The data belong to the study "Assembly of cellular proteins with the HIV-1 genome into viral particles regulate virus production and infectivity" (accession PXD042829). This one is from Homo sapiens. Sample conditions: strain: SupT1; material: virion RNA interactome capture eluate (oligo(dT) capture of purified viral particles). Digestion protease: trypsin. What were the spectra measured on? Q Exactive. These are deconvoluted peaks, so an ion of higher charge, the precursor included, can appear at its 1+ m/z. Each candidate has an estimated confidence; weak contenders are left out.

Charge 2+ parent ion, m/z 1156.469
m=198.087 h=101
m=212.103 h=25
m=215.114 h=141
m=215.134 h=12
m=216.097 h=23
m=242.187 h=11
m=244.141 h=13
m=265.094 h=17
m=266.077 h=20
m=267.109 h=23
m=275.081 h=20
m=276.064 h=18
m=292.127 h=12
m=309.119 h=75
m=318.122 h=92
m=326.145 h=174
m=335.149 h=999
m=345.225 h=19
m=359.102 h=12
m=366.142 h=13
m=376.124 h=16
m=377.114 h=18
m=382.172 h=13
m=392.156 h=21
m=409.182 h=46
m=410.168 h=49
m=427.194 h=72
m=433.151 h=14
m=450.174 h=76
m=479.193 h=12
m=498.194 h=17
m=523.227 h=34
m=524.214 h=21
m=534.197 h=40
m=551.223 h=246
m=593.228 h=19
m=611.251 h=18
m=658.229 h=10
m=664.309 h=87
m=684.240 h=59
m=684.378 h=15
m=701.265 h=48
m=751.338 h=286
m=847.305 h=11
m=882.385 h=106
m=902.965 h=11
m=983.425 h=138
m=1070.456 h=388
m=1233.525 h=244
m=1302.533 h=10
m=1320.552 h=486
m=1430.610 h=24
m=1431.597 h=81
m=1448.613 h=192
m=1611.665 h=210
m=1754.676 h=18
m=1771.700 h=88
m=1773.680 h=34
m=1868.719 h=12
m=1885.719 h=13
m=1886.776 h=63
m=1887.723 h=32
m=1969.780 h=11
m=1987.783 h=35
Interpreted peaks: [(335.149, "y2"), (450.174, "y3"), (551.223, "y4"), (664.309, "y5"), (751.338, "y6"), (882.385, "y7"), (983.425, "y8"), (1070.456, "y9"), (1233.525, "y10"), (1320.552, "y11"), (1448.613, "y12"), (1611.665, "y13"), (1771.700, "y14"), (198.087, "b2"), (326.145, "b3"), (427.194, "b4"), (701.265, "b6"), (318.122, "y2-NH3"), (433.151, "y3-NH3"), (534.197, "y4-NH3"), (1302.533, "y11-H2O"), (1430.610, "y12-H2O"), (1431.597, "y12-NH3"), (1754.676, "y14-NH3"), (1868.719, "y15-NH3"), (1969.780, "y16-NH3"), (309.119, "b3-NH3"), (409.182, "b4-H2O"), (410.168, "b4-NH3"), (523.227, "b5-H2O"), (524.214, "b5-NH3"), (684.240, "b6-NH3"), (847.305, "b7-NH3"), (216.097, "internal TN"), (275.081, "internal NC[Carbamidomethyl]"), (276.064, "internal DC[Carbamidomethyl]"), (292.127, "internal YQ"), (359.102, "internal TDC[Carbamidomethyl]-H2O"), (376.124, "internal TNC[Carbamidomethyl]"), (377.114, "internal TDC[Carbamidomethyl]")]
Call: [Delta:H(2)C(2)]-NGQTNC[Carbamidomethyl]YQSYSTMSITDC[Carbamidomethyl]R, probability 75%
Precursor neutral mass: 2310.923 Da